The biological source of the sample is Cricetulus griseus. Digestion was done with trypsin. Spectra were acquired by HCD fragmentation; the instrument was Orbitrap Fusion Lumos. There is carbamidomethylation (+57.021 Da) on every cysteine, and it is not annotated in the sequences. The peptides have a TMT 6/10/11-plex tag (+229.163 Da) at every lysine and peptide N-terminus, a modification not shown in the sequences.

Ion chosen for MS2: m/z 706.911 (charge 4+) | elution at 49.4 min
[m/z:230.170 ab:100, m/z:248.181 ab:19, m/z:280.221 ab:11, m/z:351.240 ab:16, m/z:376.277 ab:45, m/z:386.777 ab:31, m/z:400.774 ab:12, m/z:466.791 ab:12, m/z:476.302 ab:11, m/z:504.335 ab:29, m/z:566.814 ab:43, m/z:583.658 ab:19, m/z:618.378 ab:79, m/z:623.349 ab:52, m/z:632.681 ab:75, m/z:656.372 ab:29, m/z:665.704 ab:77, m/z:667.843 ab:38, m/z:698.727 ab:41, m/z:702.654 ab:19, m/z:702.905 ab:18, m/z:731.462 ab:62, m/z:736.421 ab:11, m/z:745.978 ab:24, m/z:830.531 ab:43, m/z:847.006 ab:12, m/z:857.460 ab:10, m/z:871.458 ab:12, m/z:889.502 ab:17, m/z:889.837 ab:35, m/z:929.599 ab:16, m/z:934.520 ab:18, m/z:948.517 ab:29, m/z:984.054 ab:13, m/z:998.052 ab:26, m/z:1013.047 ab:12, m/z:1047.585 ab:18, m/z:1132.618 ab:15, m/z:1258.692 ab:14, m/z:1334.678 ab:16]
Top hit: KNVCGDSDKGFVVINQK
Assignment confidence: 99%
Modified residues: only the fixed ones; Formula: C113[13C]16H214N28[15N]4O35S; Observed mass: 2823.615 Da
Peak annotations: intact tag = 230.170, b2^2 = 351.240, y1 = 376.277, b3^2 = 400.774, y2 = 504.335, b6^2 = 566.814, b10^3 = 583.658, y3 = 618.378, b11^3 = 632.681, b12^3 = 665.704, b8^2 = 667.843, b13^3 = 698.727, p-NH3^4 = 702.654, p-NH3^4 isotope = 702.905, y4 = 731.462, b14^3 = 736.421, y9^2 = 745.978, y5 = 830.531, y11^2 = 847.006, y6 = 929.599, b11^2 = 948.517, b12^2 = 998.052, y14^2 = 1013.047, b13^2 = 1047.585, b6 = 1132.618, b8 = 1334.678